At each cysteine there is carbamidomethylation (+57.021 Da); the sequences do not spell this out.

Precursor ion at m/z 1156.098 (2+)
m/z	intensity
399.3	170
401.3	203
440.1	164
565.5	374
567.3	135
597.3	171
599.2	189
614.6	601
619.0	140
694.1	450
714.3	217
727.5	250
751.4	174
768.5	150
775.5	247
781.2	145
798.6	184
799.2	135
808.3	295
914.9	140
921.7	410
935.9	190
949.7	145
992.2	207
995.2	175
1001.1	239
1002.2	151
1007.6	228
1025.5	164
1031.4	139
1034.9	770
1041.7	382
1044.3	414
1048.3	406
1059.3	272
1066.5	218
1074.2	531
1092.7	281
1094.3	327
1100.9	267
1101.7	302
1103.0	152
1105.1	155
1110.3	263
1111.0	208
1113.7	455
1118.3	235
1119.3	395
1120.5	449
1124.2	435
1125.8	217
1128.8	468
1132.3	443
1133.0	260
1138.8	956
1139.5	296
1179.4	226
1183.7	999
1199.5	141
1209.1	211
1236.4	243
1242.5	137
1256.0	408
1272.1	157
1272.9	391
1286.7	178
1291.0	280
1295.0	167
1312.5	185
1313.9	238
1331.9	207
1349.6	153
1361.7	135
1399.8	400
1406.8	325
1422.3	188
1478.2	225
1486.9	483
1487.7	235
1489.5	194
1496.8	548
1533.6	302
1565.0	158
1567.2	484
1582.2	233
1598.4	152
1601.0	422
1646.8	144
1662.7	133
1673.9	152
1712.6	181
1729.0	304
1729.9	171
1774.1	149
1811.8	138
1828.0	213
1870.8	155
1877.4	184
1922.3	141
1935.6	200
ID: ENPNGAELSSETGQVALNVLIR
Confidence: confident
Close rivals: none close
Mods: none
Elemental formula: C97H163N29O36
Matched intensity: 21%
Backbone bonds with an ion: 11 of 21
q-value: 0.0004
Organism: Ceratopteris richardii
Measured neutral mass: 2310.181 Da
Peak assignments: 401.3 y3+, 614.6 y5+, 727.5 y6+, 798.6 y7+, 808.3 b8-NH3+, 1007.6 y9-H2O+, 1025.5 y9+, 1034.9 y20++, 1183.7 y11+, 1286.7 b13+, 1399.8 y13+, 1486.9 y14+, 1487.7 y14+ 13C, 1729.0 y16+, 1729.9 y16+ 13C, 1811.8 b18+

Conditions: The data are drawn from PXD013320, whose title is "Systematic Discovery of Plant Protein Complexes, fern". Sample: Ceratopteris richardii. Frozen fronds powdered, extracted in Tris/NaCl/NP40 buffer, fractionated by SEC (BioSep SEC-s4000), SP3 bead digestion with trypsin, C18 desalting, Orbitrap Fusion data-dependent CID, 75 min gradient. Conditions of this sample: run type: fraction series; material: frond extract; extract: native extract, size exclusion chromatography. Protease: trypsin. Acquisition instrument: Orbitrap Fusion. MS2 resolution: low (0.5 m/z tolerance).